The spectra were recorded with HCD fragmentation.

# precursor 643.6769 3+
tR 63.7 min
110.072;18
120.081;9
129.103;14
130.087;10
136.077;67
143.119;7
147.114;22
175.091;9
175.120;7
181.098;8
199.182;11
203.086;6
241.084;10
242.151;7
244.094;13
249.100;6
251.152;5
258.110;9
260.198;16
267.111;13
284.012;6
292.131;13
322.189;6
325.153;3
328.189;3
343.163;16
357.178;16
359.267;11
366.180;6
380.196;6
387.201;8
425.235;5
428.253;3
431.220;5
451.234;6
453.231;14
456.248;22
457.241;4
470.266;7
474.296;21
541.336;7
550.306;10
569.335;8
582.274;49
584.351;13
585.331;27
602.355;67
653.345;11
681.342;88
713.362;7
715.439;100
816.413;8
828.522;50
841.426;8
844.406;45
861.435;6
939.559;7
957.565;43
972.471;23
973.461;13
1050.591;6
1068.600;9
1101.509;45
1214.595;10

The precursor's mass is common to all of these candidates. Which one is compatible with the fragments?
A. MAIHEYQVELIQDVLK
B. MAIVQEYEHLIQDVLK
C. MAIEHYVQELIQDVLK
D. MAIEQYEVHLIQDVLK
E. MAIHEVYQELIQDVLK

E, that is, MAIHEVYQELIQDVLK.

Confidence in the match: near certain, 99%
Annotated peaks:
147.11,y1+ +K
260.20,y2+ +L
359.27,y3+ +V
474.30,y4+ +D
602.36,y5+ +Q
715.44,y6+ +I
828.52,y7+ +L
957.57,y8+ +E
203.09,b2+ +MA
453.23,b4+ +IH
582.27,b5+ +E
681.34,b6+ +V
844.41,b7+ +Y
972.47,b8+ +Q
1101.51,b9+ +E
1214.60,b10+ +L
129.10,y1-H2O+
130.09,y1-NH3+
585.33,y5-NH3+
939.56,y8-H2O+
1068.60,y9-NH3+
175.09,a2+
425.24,a4+
653.35,a6+
816.41,a7+
242.15,int. IQ
244.09,int. QD
249.10,int. HE-H2O
251.15,int. IH
258.11,int. QE
267.11,int. HE
292.13,int. YQ
322.19,int. AIH
328.19,int. DVL
343.16,int. QDV
357.18,int. IQD
366.18,int. HEV
380.20,int. IHE
451.23,int. AIHE
456.25,int. IQDV
470.27,int. LIQD
110.07,Imm-H
136.08,Imm-Y